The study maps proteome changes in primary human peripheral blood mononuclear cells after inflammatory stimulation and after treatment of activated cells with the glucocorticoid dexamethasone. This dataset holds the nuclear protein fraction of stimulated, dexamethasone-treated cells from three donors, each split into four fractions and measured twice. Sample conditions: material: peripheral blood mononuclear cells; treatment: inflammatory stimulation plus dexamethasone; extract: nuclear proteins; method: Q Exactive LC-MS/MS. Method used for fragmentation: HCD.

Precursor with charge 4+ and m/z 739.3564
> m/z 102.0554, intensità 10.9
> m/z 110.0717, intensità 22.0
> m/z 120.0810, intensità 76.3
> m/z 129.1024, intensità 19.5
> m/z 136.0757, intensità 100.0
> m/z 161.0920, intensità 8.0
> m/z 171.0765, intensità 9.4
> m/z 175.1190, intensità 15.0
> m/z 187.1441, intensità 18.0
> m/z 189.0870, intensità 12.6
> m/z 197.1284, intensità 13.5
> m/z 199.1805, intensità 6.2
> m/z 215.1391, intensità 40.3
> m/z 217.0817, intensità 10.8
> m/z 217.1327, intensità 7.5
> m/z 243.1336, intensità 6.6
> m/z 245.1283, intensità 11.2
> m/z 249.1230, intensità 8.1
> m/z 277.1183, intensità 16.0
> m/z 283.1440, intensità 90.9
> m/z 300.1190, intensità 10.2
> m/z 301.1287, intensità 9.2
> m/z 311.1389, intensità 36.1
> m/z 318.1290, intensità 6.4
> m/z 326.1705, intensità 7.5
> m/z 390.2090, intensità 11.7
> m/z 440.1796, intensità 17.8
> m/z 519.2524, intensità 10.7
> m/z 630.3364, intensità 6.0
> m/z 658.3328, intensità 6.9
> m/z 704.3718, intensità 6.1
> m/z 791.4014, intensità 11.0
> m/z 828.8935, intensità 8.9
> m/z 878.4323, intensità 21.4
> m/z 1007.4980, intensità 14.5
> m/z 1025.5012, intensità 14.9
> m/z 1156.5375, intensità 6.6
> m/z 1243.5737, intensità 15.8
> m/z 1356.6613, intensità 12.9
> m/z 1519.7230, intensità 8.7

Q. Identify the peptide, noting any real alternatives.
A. YFEITSEAPFLHYLSMFSSKESQRG 99%

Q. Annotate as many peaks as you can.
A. 136.0757 is imm Y, 283.1440 is a(2), 120.0810 is imm F, 215.1391 is internal IT, 311.1389 is b(2), 110.0717 is imm H, 878.4323 is y(8), 187.1441 is internal IT-28, 440.1796 is b(3), 277.1183 is internal FE, 1243.5737 is y(11), 1025.5012 is y(9), 1007.4980 is y(17)^2, 197.1284 is internal IT-18, 1356.6613 is y(12), 189.0870 is internal TS, 245.1283 is internal PF, 791.4014 is y(7), 102.0554 is imm E, 217.0817 is internal SE, 300.1190 is internal TSE-18, 171.0765 is internal TS-18, 301.1287 is internal HY, 828.8935 is y(14)^2, 1519.7230 is y(13), 249.1230 is internal FE-28, 161.0920 is internal TS-28, 217.1327 is internal PF-28, 658.3328 is internal PFLHY, 1156.5375 is y(10), 243.1336 is internal EI, 318.1290 is internal TSE, 704.3718 is y(6)

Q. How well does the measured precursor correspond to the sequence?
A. The error is +0.3 ppm, given a calculated m/z of 739.3562.

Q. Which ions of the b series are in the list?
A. b2 and b3.